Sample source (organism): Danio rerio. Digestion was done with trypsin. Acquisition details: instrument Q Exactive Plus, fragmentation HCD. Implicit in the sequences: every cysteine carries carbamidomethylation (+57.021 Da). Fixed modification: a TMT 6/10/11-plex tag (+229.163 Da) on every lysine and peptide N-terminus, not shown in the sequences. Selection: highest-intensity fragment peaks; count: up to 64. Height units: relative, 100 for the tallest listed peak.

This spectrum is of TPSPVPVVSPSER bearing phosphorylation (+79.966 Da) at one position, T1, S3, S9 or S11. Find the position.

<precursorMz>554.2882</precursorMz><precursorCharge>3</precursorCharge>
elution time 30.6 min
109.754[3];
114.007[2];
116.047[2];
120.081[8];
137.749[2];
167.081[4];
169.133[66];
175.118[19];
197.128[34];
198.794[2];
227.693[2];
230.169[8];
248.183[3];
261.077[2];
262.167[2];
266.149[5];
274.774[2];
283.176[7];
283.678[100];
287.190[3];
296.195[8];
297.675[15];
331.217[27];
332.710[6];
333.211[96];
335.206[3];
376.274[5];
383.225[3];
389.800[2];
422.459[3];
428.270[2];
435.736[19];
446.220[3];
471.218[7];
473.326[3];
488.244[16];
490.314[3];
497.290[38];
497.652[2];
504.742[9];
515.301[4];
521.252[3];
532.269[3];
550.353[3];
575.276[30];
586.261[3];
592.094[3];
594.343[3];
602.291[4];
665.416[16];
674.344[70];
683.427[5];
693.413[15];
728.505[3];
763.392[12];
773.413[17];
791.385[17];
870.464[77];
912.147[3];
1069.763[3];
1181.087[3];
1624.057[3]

What is seen for b1+ at 331.217 and b2+ at 428.270 fits S3 and does not fit T1. Modification at S3 explains y5+ at 575.276, y6+ at 674.344 and y8+ at 870.464; modification at S9 does not. Checked against y5+ at 575.276, y6+ at 674.344 and y8+ at 870.464: S3 fits, no fit for S11. The modification is assigned to S3: TPS(+79.97)PVPVVSPSER.

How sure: 99%
Annotation:
internal PV-CO	169.133
y1+	175.118
internal PV	197.128
cleaved tag	230.169
internal VPV	296.195
b1+	331.217
internal PVVS	383.225
b2+	428.270
y8++	435.736
y4-NH3+	471.218
y4+	488.244
b3-H3PO4+	497.290
y5+	575.276
b4-H3PO4+	594.343
y6+	674.344
b5-H3PO4+	693.413
a5+	763.392
y7+	773.413
b5+	791.385
y8+	870.464